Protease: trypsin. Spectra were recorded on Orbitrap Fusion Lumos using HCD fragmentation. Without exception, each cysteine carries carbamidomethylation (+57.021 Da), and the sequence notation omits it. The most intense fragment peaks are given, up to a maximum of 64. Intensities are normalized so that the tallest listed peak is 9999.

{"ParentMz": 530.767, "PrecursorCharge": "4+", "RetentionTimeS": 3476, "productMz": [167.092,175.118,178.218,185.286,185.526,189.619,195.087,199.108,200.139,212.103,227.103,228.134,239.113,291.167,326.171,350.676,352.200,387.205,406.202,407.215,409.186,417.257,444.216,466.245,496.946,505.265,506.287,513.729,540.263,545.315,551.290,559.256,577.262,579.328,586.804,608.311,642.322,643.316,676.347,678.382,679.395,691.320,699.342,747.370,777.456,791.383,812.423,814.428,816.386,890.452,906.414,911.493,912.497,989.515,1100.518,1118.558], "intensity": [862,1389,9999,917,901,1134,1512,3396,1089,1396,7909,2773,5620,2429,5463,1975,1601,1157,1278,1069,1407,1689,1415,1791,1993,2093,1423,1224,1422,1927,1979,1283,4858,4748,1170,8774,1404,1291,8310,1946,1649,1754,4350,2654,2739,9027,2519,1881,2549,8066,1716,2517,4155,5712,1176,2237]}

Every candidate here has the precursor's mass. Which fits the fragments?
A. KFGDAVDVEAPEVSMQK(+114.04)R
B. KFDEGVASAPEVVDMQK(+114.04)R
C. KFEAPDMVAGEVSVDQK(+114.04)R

The peptide is KFDEGVASAPEVVDMQK(+114.04)R (B).

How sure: 99%
Ions assigned:
ion	m/z
y1 +R	175.118
y2 +K(+114.04)	417.257
y3 +Q	545.315
y4 +M	676.347
y5 +D	791.383
y6 +V	890.452
y7 +V	989.515
y8 +E	1118.558
y9^2 +P	608.311
b5	577.262
b7 +VA	747.370
b5-18	559.256
b8-18	816.386
b8-17^2	409.186
b9-18^2	444.216
GVA internal	228.134
PEV internal	326.171
PEVVD internal	540.263